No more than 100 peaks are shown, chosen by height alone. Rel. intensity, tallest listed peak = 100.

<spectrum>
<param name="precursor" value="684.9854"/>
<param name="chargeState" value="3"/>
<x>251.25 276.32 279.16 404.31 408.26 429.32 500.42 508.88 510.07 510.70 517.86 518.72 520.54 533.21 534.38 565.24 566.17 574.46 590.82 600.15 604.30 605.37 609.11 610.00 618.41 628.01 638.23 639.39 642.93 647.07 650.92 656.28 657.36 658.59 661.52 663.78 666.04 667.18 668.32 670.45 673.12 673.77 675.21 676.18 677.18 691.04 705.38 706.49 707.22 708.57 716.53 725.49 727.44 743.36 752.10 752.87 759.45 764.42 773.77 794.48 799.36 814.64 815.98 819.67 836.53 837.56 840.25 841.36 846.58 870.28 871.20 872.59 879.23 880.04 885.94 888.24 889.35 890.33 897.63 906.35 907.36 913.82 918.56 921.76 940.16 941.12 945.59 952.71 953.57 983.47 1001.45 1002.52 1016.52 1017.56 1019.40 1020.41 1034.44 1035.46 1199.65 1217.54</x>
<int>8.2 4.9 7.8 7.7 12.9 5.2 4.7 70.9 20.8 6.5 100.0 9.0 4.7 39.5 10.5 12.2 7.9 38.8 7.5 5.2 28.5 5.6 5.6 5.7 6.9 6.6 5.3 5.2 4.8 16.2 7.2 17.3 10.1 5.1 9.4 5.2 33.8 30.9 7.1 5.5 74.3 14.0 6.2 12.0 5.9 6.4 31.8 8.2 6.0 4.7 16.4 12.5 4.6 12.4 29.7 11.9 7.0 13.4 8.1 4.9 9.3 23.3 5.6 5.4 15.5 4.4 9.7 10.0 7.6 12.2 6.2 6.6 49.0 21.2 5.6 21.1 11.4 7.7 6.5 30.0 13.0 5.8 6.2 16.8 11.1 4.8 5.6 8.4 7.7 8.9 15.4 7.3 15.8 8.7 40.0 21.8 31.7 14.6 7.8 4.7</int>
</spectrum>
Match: MFETFSYLPTMTAEQTR
P(correct): 0.99
Close rivals: none in contention
PTMs: none
Share of listed intensity explained: 47%
Bond coverage: 12 of 16
Order taken from the database: M1-F2, T4-F5, P9-T10, Q15-T16
Interpreted peaks: 517.86 y9^2; 508.88 y9-H2O^2; 1019.40 b8; 533.21 y4; 574.46 y10^2; 666.04 b11-H2O^2; 705.38 y6; 1034.44 y9; 906.35 b7; 604.30 y5; 1020.41 b8 isotope; 656.28 b5; 716.53 b12-H2O^2; 1001.45 b8-H2O; 1035.46 y9 isotope; 907.36 b7 isotope; 408.26 b3; 725.49 b12^2; 743.36 b6; 565.24 y10-H2O^2; 940.16 b16^2; 534.38 y4 isotope; 706.49 y6 isotope; 279.16 b2; 404.31 y3; 1002.52 b8-H2O isotope; 605.37 y5 isotope; 638.23 b5-H2O; 1217.54 b10

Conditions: The study's record names Bathymodiolus thermophilus and Bathymodiolus azoricus. The digesting enzyme was trypsin. Fragment tolerance: 0.5 m/z.